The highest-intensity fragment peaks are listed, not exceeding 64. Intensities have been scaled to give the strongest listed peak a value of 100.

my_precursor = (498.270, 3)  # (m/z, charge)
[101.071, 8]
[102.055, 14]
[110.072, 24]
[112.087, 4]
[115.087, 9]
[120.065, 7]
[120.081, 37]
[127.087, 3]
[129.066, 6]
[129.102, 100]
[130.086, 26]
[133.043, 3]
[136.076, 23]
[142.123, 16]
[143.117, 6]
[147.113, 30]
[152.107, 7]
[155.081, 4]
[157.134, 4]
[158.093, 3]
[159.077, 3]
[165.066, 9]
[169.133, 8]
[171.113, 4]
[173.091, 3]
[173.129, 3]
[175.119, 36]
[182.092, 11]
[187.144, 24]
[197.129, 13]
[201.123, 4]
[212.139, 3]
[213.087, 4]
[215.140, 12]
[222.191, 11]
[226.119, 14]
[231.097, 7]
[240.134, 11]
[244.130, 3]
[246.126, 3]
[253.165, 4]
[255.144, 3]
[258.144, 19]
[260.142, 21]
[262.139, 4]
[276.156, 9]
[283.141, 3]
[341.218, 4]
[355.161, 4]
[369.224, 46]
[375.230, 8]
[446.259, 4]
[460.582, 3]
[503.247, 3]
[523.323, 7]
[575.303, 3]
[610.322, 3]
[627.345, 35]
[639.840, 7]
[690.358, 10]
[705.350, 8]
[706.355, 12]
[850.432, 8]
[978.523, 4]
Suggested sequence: LTGDKKFQEAVEK
Conf.: high
Lower-ranked matches: n/a
Molecular formula: C66H109N17O22
Monoisotopic mass: 1491.7933 Da
Protein: Endoplasmic reticulum mannosyl-oligosaccharide 1,2-alpha-mannosidase (MAN1B1, Q9UKM7)
Residues: 411-423
Order not fixed by the main ion series: G3-K5, F7-Q8
Peak annotations: 129.10 y1-H2O | 120.08 imm F | 147.11 y1 | 130.09 y1-NH3 | 187.14 a2 | 258.14 b5(2+) | 102.06 imm E | 197.13 b2-H2O | 215.14 b2 | 690.36 y12(2+) | 276.16 y2 | 850.43 y7 | 101.07 imm Q | 375.23 y3 | 639.84 y11(2+) | 978.52 y8 | 446.26 y4 | 575.30 y5

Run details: Source species: Homo sapiens. Conditions of this sample: material: colon tissue; method: LC-MS/MS, Q Exactive HF. Protease for the digest: trypsin. Fragmentation type: HCD.